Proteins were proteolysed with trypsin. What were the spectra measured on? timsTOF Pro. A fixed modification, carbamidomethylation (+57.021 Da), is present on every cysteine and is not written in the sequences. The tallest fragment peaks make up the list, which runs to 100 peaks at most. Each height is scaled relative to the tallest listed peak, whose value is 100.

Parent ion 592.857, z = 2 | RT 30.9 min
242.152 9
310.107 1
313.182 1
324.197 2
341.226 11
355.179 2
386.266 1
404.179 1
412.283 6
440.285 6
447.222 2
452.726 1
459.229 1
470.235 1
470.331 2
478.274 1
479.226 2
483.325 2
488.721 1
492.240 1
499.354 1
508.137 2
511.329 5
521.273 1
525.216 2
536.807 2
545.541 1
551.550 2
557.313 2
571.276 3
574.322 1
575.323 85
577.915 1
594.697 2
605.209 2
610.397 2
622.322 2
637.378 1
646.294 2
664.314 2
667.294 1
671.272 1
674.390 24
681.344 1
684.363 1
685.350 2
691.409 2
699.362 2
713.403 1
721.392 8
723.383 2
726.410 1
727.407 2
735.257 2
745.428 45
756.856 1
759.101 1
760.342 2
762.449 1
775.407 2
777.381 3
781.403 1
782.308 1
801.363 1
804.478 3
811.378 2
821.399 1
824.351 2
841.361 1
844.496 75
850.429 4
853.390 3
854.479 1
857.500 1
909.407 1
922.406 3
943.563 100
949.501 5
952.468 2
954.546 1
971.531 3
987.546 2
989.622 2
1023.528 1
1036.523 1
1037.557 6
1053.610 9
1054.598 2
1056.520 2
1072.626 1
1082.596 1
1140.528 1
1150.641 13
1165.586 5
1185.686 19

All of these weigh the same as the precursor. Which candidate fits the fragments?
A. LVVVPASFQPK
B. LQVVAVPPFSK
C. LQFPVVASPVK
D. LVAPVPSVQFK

B - LQVVAVPPFSK.

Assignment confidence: almost certain, 99%
Peaks accounted for:
* 242.152 = b2
* 324.197 = b3-NH3
* 341.226 = b3
* 440.285 = b4
* 478.274 = y4
* 511.329 = b5
* 557.313 = y5-H2O
* 575.323 = y5
* 610.397 = b6
* 674.390 = y6
* 727.407 = y7-H2O
* 745.428 = y7
* 844.496 = y8
* 943.563 = y9
* 1053.610 = y10-H2O
* 1054.598 = y10-NH3